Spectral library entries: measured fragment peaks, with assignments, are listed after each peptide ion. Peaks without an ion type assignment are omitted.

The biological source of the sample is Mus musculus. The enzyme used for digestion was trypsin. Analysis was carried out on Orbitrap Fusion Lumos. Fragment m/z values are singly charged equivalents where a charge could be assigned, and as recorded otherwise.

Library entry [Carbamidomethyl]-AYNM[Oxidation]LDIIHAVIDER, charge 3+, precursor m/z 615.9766
[110.071 4] = Imm-H
[136.075 14] = Imm-Y
[175.118 3] = y1
[262.084 4] = internal NM[Oxidation]
[264.133 52] = a2
[292.128 7] = b2
[304.160 37] = y2
[406.171 4] = b3
[419.188 2] = y3
[476.763 2] = y8^2+
[532.267 2] = y4
[573.286 2] = y14^3+
[631.339 6] = y5
[702.375 19] = y6
[769.388 6] = y13-NH3^2+
[781.321 3] = b6
[839.433 27] = y7
[952.515 7] = y8
[1180.626 15] = y10
[1293.712 16] = y11
[1440.746 18] = y12
[1490.794 22] = y13-CH4SO
[1554.788 100] = y13
[1653.850 9] = y14-CH4SO
[1717.845 30] = y14
Confidence: 0.85

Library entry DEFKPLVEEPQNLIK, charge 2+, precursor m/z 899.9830
[120.081 3] = Imm-F
[129.102 17] = y1-H2O
[147.113 2] = y1
[245.076 9] = b2
[260.196 2] = y2
[276.170 14] = internal FK
[392.144 6] = b3
[520.240 2] = b4
[568.297 2] = internal PLVEE
[617.292 1] = b5
[712.434 9] = y6
[730.373 2] = b6
[829.443 3] = b7
[841.477 4] = y7
[958.485 1] = b8
[970.517 9] = y8
[1069.589 6] = y9
[1087.528 6] = b9
[1182.669 3] = y10
[1261.705 3] = y11-H2O
[1279.723 91] = y11
[1407.818 11] = y12
[1426.681 3] = b12
[1539.764 5] = b13
[1554.884 5] = y13
[1652.843 1] = b14
[1683.936 3] = y14
[1798.955 100] = precursor
Confidence: 0.99